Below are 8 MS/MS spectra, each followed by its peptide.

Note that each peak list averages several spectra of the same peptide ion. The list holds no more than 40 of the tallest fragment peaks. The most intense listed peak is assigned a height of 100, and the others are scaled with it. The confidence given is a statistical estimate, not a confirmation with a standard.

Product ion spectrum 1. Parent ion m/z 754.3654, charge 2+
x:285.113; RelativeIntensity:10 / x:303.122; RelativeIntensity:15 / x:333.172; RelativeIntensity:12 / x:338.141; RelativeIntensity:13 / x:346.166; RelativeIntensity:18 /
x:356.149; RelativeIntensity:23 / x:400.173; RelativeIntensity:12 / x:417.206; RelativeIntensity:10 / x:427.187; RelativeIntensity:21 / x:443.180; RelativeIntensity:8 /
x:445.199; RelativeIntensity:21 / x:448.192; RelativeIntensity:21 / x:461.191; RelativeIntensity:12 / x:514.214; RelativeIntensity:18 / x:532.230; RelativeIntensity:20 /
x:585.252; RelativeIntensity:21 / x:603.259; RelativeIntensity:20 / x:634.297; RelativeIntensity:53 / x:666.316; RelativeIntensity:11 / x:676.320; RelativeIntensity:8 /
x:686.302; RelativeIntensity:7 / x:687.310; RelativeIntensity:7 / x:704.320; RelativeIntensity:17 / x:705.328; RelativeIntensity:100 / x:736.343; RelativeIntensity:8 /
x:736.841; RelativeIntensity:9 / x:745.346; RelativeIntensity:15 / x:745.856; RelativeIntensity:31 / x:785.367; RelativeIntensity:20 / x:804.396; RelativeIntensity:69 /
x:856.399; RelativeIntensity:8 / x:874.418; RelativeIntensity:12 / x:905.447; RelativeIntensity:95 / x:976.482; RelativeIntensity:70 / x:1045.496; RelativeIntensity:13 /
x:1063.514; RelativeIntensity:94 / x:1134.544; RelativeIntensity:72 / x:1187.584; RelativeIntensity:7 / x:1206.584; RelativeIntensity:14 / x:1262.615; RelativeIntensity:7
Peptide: ASSGAASATVASVDDAK
Reliability: confident
Could also be: none
Chemical formula: C60H102N18O27; Order not fixed by the main ion series: A1-S3, S12-V13, D15-K17
Matched peaks:
705.328: y7+
905.447: y9+
1063.514: y11+
1134.544: y12+
976.482: y10+
804.396: y8+
634.297: y6+
745.856: parent-NH3++
356.149: b5-H2O+
448.192: y4+
585.252: b8-H2O+
445.199: b6+
427.187: b6-H2O+
785.367: b10-H2O+
532.230: b7+
603.259: b8+
514.214: b7-H2O+
704.320: b9+
745.346: parent-H2O++
303.122: b4+
1045.496: y11-H2O+
333.172: y3+
874.418: b11+
666.316: y15-H2O++
285.113: b4-H2O+
417.206: a6+
856.399: b11-H2O+
676.320: a9+
687.310: y7-H2O+
686.302: b9-H2O+
1187.584: y13-H2O+
1262.615: y14+

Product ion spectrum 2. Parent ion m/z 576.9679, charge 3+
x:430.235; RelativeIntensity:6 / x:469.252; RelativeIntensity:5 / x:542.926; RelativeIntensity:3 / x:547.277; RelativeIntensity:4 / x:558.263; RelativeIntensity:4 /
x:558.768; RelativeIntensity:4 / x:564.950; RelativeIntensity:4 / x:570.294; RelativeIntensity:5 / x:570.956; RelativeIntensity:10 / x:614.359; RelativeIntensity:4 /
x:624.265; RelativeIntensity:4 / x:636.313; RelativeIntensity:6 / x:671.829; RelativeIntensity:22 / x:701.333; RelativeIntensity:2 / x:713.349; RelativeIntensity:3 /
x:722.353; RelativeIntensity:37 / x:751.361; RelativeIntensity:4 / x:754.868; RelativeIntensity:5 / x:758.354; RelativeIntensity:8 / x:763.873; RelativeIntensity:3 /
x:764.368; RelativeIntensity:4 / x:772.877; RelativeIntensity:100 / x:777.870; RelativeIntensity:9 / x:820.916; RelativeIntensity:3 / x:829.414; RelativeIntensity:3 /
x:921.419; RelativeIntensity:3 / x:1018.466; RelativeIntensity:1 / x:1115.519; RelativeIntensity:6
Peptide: ALTTARPPYGMTFFR
Reliability: confident
Could also be: none
Chemical formula: C80H121N21O20S; Order not fixed by the main ion series: F13-R15
Matched peaks:
772.877: y13++
722.353: y12++
671.829: y11++
570.956: parent-H2O+++
758.354: y6+
636.313: y10++
1115.519: y9+
430.235: internal-TTAR
570.294: y4+
469.252: y3+
764.368: y13-NH3++
614.359: b6+
558.768: y9++ isotope
558.263: y9++
713.349: y12-H2O++
763.873: y13-H2O++
921.419: y7+
829.414: y14++
701.333: y5+
1018.466: y8+

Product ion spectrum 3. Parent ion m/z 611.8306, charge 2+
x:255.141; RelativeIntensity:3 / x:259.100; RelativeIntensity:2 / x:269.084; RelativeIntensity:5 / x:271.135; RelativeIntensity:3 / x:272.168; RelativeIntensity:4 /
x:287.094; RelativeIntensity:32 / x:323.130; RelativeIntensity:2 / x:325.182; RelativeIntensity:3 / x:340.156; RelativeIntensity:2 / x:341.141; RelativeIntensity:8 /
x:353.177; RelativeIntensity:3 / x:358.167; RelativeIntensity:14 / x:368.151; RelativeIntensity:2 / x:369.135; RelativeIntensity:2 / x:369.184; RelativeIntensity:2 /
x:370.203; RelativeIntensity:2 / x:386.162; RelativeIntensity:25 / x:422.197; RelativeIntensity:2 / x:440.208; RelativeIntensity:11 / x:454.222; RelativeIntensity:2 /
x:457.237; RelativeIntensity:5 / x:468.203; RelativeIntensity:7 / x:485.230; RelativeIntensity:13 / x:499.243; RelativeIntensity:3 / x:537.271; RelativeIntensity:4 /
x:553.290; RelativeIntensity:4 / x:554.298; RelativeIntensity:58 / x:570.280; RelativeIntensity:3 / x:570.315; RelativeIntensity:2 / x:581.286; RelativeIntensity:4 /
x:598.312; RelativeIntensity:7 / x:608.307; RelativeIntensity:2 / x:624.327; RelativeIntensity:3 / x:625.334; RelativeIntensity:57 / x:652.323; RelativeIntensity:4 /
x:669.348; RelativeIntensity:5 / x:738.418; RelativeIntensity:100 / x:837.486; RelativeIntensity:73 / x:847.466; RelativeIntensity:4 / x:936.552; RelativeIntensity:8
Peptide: DGNVVLAPANPR
Reliability: confident
Could also be: none
Chemical formula: C52H87N17O17; Order not fixed by the main ion series: D1-N3, P8-N10, P11-R12
Matched peaks:
738.418: y7+
837.486: y8+
554.298: y5+
625.334: y6+
287.094: b3+
386.162: b4+
358.167: a4+
485.230: b5+
936.552: y9+
468.203: b5-NH3+
598.312: b6+
669.348: b7+
457.237: a5+
269.084: b3-H2O+
581.286: b6-NH3+
272.168: y2+
652.323: b7-NH3+
537.271: y5-NH3+
255.141: y2-NH3+
271.135: internal-GNV
259.100: a3+
369.184: y3-NH3+
570.315: a6+
368.151: b4-H2O+
608.307: y6-NH3+
369.135: b4-NH3+
370.203: internal-GNVV

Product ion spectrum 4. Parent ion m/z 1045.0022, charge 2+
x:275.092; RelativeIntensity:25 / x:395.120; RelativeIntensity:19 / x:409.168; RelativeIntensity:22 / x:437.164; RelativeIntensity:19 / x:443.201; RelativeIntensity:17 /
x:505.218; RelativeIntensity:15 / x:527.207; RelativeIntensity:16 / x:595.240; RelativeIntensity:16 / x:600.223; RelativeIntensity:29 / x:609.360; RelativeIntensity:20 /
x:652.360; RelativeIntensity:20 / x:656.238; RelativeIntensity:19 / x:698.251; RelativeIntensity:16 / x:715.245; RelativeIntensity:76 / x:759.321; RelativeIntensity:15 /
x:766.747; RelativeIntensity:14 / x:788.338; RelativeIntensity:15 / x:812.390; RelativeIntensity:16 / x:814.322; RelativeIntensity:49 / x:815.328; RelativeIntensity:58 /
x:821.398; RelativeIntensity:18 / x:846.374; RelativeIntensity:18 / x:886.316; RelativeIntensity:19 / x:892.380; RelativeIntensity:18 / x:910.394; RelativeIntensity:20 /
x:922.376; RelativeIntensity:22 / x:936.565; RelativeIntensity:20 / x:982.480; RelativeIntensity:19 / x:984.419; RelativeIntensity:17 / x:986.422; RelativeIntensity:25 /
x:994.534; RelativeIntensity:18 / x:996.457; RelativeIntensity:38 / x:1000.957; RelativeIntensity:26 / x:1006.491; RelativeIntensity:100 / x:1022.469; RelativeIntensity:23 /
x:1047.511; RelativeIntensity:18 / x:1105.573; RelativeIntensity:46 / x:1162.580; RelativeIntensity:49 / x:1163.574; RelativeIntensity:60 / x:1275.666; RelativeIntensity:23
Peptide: DSAYYDVLGVSVDASSAEIK
Reliability: fairly confident
Could also be: none
Chemical formula: C91H141N21O35; Order not fixed by the main ion series: D1-Y4, S11-K20
Matched peaks:
1006.491: y10+
715.245: b6+
1163.574: y12+ isotope
1162.580: y12+
814.322: b7+
1105.573: y11+
600.223: b5+
1275.666: y13+
409.168: a4+
437.164: b4+
984.419: b9+

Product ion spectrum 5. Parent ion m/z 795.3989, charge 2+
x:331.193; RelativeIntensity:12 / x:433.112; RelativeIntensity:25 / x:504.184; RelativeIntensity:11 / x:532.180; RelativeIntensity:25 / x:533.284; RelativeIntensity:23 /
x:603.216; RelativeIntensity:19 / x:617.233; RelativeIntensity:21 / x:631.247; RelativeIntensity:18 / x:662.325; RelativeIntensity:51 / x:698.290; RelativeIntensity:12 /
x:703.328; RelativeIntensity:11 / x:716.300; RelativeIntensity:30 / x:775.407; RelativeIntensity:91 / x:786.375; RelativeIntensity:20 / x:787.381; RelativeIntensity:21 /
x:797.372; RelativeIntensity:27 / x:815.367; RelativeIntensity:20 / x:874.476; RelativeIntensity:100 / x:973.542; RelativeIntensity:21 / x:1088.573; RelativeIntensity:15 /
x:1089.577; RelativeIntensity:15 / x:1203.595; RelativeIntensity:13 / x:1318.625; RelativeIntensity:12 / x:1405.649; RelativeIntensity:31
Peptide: AISDDDVVLETTSPK
Reliability: confident
Could also be: none
Chemical formula: C67H112N16O28; Order not fixed by the main ion series: A1-I2, S13-K15
Matched peaks:
874.476: y8+
775.407: y7+
662.325: y6+
1405.649: y13+
716.300: b7+
433.112: internal-SDDD
533.284: y5+
787.381: a8+
617.233: b6+
973.542: y9+
815.367: b8+
786.375: parent-H2O++
1089.577: y10+ isotope
1088.573: y10+
1203.595: y11+
1318.625: y12+
698.290: b7-H2O+
331.193: y3+
703.328: y13++

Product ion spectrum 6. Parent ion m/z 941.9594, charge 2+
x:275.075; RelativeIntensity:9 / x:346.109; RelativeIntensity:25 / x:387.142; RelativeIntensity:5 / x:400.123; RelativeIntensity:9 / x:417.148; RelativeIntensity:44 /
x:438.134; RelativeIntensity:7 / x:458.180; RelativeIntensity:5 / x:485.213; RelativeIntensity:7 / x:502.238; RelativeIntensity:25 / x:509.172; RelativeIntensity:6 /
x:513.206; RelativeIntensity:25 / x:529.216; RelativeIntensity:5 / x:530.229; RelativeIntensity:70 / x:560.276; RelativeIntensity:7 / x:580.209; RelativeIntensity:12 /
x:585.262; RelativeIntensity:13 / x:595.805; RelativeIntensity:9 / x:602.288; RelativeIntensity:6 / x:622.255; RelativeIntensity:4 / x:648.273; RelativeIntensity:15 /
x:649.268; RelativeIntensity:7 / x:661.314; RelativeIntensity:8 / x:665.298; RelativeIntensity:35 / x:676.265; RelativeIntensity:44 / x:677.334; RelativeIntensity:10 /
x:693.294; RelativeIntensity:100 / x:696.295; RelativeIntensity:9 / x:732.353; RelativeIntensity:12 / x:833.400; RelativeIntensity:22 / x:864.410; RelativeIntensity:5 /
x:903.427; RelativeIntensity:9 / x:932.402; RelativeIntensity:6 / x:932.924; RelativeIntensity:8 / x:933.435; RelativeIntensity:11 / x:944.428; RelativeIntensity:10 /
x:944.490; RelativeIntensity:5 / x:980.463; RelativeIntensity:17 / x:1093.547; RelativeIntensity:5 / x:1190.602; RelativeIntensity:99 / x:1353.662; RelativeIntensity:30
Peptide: C[+57.0215]NAALYPIFTATGEAQR
Reliability: confident
Could also be: none
Chemical formula: C82H127N23O26S; Order not fixed by the main ion series: C1-N2, G13-R17
Matched peaks:
693.294: b6+
1190.602: y11+
530.229: b5+
676.265: b6-NH3+
417.148: b4+
665.298: a6+
1353.662: y12+
346.109: b3+
513.206: b5-NH3+
502.238: a5+
833.400: y8+
980.463: y9+
732.353: y7+
933.435: parent-NH3++
677.334: y12++
400.123: b4-NH3+
903.427: b8+
595.805: y11++
275.075: b2+
661.314: y6+
560.276: y5+
1093.547: y10+

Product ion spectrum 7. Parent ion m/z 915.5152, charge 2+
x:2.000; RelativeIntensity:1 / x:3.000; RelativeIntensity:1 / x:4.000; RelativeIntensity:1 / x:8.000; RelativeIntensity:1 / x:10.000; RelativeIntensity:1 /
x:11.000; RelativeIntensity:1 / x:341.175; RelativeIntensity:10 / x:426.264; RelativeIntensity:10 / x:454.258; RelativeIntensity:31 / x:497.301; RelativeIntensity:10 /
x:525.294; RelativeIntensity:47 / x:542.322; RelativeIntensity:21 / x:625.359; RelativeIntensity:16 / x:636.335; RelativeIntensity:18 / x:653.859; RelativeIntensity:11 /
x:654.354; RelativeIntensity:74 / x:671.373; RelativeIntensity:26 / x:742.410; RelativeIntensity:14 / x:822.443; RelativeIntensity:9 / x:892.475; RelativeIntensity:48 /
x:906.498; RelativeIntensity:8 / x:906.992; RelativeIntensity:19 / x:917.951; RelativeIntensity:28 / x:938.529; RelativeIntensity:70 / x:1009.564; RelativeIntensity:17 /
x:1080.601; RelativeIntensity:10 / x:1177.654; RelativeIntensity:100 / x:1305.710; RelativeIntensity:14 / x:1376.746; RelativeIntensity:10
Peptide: APATLAQPAAPVAPAASVAR
Reliability: fairly confident
Could also be: none
Chemical formula: C81H136N24O24; Order not fixed by the main ion series: A1-T4, P11-V12, P14-R20
Matched peaks:
1177.654: y13+
938.529: y10+
892.475: b10+
525.294: b6+
454.258: b5+
671.373: y7+
906.992: parent-NH3++
1009.564: y11+
1305.710: y14+
742.410: y8+
1376.746: y15+
1080.601: y12+
341.175: b4+
497.301: a6+
426.264: a5+
906.498: parent-H2O++

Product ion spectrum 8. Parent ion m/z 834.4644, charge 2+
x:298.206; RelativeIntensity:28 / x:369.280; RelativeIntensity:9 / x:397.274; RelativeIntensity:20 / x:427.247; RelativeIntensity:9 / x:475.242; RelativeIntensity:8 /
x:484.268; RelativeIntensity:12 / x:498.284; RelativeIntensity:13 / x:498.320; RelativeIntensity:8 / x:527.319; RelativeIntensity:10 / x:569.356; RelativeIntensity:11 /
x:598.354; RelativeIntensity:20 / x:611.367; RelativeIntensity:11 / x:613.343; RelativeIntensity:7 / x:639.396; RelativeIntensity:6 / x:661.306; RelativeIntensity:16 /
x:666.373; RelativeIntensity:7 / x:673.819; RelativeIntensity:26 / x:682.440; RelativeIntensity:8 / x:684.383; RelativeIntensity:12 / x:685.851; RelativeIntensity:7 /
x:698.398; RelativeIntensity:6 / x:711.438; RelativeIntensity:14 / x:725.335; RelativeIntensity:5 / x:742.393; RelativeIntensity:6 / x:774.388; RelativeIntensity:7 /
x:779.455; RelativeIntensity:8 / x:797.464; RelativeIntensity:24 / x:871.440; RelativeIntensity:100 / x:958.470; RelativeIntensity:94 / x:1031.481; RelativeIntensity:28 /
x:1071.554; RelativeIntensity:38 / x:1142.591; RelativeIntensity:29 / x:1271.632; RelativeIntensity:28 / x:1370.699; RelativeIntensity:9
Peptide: ALLVEALSPLGEDNVK
Reliability: confident
Could also be: none
Chemical formula: C74H126N18O25; Order not fixed by the main ion series: A1-L2, G11-E12, D13-K16
Matched peaks:
871.440: y8+
958.470: y9+
1071.554: y10+
1142.591: y11+
1271.632: y12+
298.206: b3+
797.464: b8+
397.274: b4+
661.306: y6+
369.280: a4+
1370.699: y13+
475.242: y4+
779.455: b8-H2O+
774.388: y7+
685.851: y13++
742.393: y14++

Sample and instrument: The sample was sourced from Zea mays. These are CID spectra.